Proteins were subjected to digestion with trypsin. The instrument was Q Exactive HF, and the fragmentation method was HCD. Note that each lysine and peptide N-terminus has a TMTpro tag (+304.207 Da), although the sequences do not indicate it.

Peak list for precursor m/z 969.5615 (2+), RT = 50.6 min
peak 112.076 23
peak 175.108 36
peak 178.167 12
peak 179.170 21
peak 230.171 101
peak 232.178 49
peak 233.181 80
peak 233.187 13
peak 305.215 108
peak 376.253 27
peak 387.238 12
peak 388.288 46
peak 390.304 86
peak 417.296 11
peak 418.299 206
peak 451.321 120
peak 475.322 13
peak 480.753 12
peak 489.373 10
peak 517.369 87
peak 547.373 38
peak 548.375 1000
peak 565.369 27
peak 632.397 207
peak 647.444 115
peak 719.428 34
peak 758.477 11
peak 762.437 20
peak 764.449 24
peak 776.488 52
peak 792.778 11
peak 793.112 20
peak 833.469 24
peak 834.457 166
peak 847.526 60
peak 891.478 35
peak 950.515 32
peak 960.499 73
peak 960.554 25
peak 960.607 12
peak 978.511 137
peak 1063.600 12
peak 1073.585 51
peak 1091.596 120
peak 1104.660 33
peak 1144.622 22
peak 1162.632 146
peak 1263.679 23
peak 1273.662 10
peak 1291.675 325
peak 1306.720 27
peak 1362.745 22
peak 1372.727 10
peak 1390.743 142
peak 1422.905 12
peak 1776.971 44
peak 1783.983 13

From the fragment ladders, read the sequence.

The 2+ precursor at m/z 969.5615 corresponds to a neutral mass of 1937.108 Da.

Start at 19.018 (water plus a proton) and follow the y series from the C-terminus:
y1 451.321: +432.303 = K(+304.21)
y2 548.375: +97.054 = P
y3 647.444: +99.069 = V
y4 776.488: +129.044 = E
y5 847.526: +71.038 = A
y6 960.607: +113.081 = L/I
y8 1104.660: +144.053 = maybe G + S; order not shown
y10 1306.720: +202.060 = maybe A + M, or C + V, or D + S; order not shown
From the end of the y ladder to the whole peptide (MH+): 631.40 = a gap that this step does not resolve

b ions: N-terminus first, starting mass one proton (1.007):
b1 418.299: +417.292 = L/I with the terminal +304.21
b2 517.369: +99.070 = V
b3 632.397: +115.028 = D
b4 719.428: +87.031 = S
b5 834.457: +115.029 = D
b6 891.478: +57.021 = G
b7 978.511: +87.033 = S
b8 1091.596: +113.085 = L/I
b9 1162.632: +71.036 = A
b10 1291.675: +129.043 = E
b11 1390.743: +99.068 = V
Delta mass, final b ion to full peptide (MH+ minus water): 529.36 = maybe K(+304.21) + P; order not shown

We match the spectrum to LVDSDGSLAEVPK, calculated mass 1937.097 Da. The mass differences alone cannot distinguish L from I.

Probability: 99%
Fragment annotation: {"intact tag": 305.215, "a1": 390.304, "b1": 418.299, "y1": 451.321, "a2": 489.373, "b2": 517.369, "y2": 548.375, "b3": 632.397, "y3": 647.444, "b4": 719.428, "y4-H2O": 758.477, "y4": 776.488, "b5": 834.457, "y5": 847.526, "b6": 891.478, "a7": 950.515, "b7-H2O": 960.499, "precursor-H2O++": 960.554, "y6": 960.607, "b7": 978.511, "a8": 1063.600, "b8-H2O": 1073.585, "b8": 1091.596, "y8": 1104.660, "b9-H2O": 1144.622, "b9": 1162.632, "a10": 1263.679, "b10-H2O": 1273.662, "b10": 1291.675, "y10": 1306.720, "a11": 1362.745, "b11-H2O": 1372.727, "b11": 1390.743}